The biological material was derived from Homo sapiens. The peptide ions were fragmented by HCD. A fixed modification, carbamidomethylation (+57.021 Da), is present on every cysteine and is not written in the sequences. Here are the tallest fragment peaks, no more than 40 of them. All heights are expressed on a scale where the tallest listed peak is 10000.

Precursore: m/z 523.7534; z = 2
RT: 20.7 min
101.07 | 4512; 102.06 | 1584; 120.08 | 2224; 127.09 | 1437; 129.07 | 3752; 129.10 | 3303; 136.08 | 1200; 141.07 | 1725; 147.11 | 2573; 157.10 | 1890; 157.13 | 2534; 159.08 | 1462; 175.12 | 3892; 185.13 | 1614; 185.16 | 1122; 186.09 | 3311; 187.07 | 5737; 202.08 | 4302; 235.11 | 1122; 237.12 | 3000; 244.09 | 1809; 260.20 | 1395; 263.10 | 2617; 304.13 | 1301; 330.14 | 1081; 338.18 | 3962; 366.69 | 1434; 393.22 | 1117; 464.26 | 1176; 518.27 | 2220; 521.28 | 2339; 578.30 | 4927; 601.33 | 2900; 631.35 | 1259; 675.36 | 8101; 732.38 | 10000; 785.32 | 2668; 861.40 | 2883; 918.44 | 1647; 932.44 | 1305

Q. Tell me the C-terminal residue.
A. Arginine [R].

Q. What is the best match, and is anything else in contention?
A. GAGEGPGGAFAR (0.99)

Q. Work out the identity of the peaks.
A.
| m/z | ion |
|---|---|
| 101.07 | a2 |
| 102.06 | immonium E |
| 120.08 | immonium F |
| 129.07 | b2 |
| 159.08 | int(GE-CO) |
| 175.12 | y1 |
| 186.09 | b3 |
| 187.07 | int(GE) |
| 244.09 | int(GEG) |
| 338.18 | y7^2 |
| 366.69 | y8^2 |
| 393.22 | y3 |
| 464.26 | y4 |
| 521.28 | y5 |
| 578.30 | y6 |
| 675.36 | y7 |
| 732.38 | y8 |
| 918.44 | y10 |

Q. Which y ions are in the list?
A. y1, y3, y4, y5, y6, y7, y8 and y10.

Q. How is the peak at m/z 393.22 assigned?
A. m/z: 393.22 | Ion: y3 | Description: the last 3 residues (FAR), charge 1+

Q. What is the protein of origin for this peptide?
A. WAS protein family homolog 2 (WASH2P, Q6VEQ5), residues 429 to 440 (shared; other genes: 2).

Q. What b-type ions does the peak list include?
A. b2 and b3.